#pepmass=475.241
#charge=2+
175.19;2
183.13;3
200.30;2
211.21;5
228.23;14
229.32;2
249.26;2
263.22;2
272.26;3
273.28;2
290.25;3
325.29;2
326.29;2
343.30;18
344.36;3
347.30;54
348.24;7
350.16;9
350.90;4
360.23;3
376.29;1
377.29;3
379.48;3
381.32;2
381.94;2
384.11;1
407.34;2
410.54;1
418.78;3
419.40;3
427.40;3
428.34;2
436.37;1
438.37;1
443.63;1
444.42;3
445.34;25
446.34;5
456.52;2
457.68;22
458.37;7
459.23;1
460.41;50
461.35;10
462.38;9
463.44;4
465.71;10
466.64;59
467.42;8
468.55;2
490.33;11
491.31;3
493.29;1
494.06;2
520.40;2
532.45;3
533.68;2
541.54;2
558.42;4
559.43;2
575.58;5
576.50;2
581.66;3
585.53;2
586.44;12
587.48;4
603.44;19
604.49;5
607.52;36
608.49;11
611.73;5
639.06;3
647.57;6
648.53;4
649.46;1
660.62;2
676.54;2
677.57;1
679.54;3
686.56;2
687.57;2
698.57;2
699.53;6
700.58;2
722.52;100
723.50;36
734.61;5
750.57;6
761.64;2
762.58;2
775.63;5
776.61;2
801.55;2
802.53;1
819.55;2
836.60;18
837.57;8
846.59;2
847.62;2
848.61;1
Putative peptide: LNDFLGDR
Assignment confidence: 0.99
Molecular formula: C41H64N12O14
Share of listed intensity explained: 65%
Precursor neutral mass: 948.467 Da
Assignments: 175.19 -> y1, 290.25 -> y2, 347.30 -> y3, 460.41 -> y4, 607.52 -> y5, 722.52 -> y6, 836.60 -> y7, 228.23 -> b2, 343.30 -> b3, 490.33 -> b4, 603.44 -> b5, 775.63 -> b7, 272.26 -> y2-H2O, 211.21 -> b2-NH3, 325.29 -> b3-H2O, 586.44 -> b5-NH3, 466.64 -> prec-H2O²⁺, 461.35 -> y4 M+1, 491.31 -> b4 M+1, 587.48 -> b5-NH3 M+1, 604.49 -> b5 M+1, 608.49 -> y5 M+1, 723.50 -> y6 M+1, 776.61 -> b7 M+1, 837.57 -> y7 M+1

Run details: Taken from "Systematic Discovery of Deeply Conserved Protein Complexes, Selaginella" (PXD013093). The biological material was derived from Selaginella moellendorffii. Conditions of this sample: run type: fraction series; material: green tissue; extract: native protein extract, size exclusion chromatography; fraction: SEC fraction 20. Protease used: trypsin. Acquired on Orbitrap Fusion Lumos. MS2 resolution: low (0.5 m/z tolerance).